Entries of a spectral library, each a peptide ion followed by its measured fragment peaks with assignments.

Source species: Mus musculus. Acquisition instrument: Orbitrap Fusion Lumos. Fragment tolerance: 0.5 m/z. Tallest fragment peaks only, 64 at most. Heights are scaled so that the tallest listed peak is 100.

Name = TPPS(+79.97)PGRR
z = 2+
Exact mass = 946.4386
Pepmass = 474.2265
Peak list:
127.07 = 14%
129.12 = 88%
130.07 = 27%
147.01 = 20%
153.13 = 13%
155.04 = 16%
157.07 = 13%
167.08 = 17%
171.08 = 84% = a2
175.12 = 68% = y1
181.11 = 15% = b2-H2O
195.12 = 15%
199.16 = 49% = b2
216.18 = 11%
227.14 = 18%
234.12 = 11%
234.93 = 12%
243.05 = 15%
244.13 = 21%
248.22 = 31%
269.04 = 20%
272.19 = 11%
277.88 = 93%
291.75 = 54%
304.22 = 15%
308.24 = 11%
311.30 = 14%
317.37 = 13%
326.41 = 45%
329.39 = 11%
352.28 = 22%
353.37 = 12%
359.39 = 23%
360.96 = 16%
362.05 = 15%
366.10 = 21%
374.67 = 69%
375.27 = 34%
380.24 = 12%
383.58 = 14%
386.11 = 15%
394.55 = 22%
395.51 = 12%
403.47 = 66%
407.41 = 22%
416.45 = 42%
417.22 = 11%
423.83 = 13%
425.30 = 99% = p-H3PO4^2+
425.90 = 37%
434.48 = 16%
456.21 = 21%
467.21 = 11%
485.24 = 32% = y4
495.16 = 18%
554.33 = 17% = y5-H3PO4
580.16 = 21%
582.27 = 25%
609.41 = 20%
610.39 = 14%
634.33 = 27%
649.22 = 27%
651.37 = 100% = y6-H3PO4
652.39 = 35%
Est. probability: 98%

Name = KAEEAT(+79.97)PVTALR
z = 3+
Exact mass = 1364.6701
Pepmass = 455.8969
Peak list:
129.09 = 41%
130.09 = 24%
136.07 = 28%
147.07 = 24%
153.05 = 14%
155.08 = 12%
157.10 = 13%
167.05 = 13%
169.12 = 30%
173.10 = 23%
175.09 = 41% = y1
181.13 = 18%
183.16 = 15%
185.10 = 15%
197.04 = 15%
199.12 = 12%
201.10 = 21%
209.10 = 13%
230.12 = 13%
231.05 = 12%
234.13 = 15%
239.13 = 12%
240.14 = 20%
242.72 = 35%
244.12 = 17%
271.17 = 11%
278.14 = 12%
283.12 = 17%
284.22 = 19%
286.22 = 12%
288.26 = 17% = y2
303.07 = 18%
309.15 = 18%
310.20 = 21%
312.12 = 13%
324.15 = 14%
327.16 = 13%
329.15 = 16% = b3
330.22 = 13%
332.70 = 49%
339.24 = 15%
340.13 = 12%
341.32 = 72% = y3-H2O
342.22 = 21%
346.99 = 12%
357.22 = 11%
359.24 = 32% = y3
390.58 = 12%
400.23 = 12%
407.26 = 14%
415.23 = 18%
416.27 = 12%
428.29 = 13%
438.19 = 18%
460.27 = 100% = y4
461.28 = 25% = y4 13C
487.22 = 12%
559.39 = 34% = y5
560.35 = 15% = y5 13C
602.22 = 12%
612.30 = 32% = b6-H3PO4
613.33 = 12% = b6-H3PO4 13C
650.33 = 12%
656.41 = 13% = y6
Est. probability: 99%

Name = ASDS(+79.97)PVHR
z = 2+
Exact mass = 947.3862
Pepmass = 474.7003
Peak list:
129.10 = 100%
130.09 = 31%
131.06 = 22%
147.08 = 17%
156.99 = 10%
159.01 = 16% = b2
175.11 = 56% = y1
183.11 = 10%
200.20 = 14%
226.12 = 10%
227.16 = 10%
244.12 = 31%
245.14 = 11%
252.29 = 10%
254.82 = 25% = y4^2+
256.07 = 9%
266.17 = 13%
272.11 = 17%
273.09 = 10%
277.30 = 11%
289.30 = 61% = y5-H3PO4^2+
295.07 = 9%
303.30 = 10%
309.06 = 13%
312.14 = 38% = y2
329.16 = 9%
337.05 = 10%
338.03 = 13%
346.80 = 39% = y6-H3PO4^2+
351.08 = 14%
352.05 = 21%
353.11 = 12%
377.12 = 10%
377.99 = 11%
381.12 = 20%
389.40 = 15%
390.32 = 25%
392.35 = 10%
395.45 = 24%
404.29 = 9%
407.18 = 10%
408.14 = 14%
411.24 = 23% = y3
416.45 = 17%
421.19 = 13%
425.14 = 21%
425.98 = 27% = p-H3PO4^2+
430.20 = 10%
508.30 = 45% = y4
509.26 = 16% = y4 13C
529.18 = 10%
577.31 = 19% = y5-H3PO4
578.26 = 13%
580.21 = 19%
581.18 = 17%
582.22 = 12%
606.17 = 11%
649.21 = 16%
650.17 = 36%
651.29 = 22%
668.14 = 9%
692.36 = 35% = y6-H3PO4
693.28 = 16% = y6-H3PO4 13C
779.32 = 15% = y7-H3PO4
Est. probability: 99%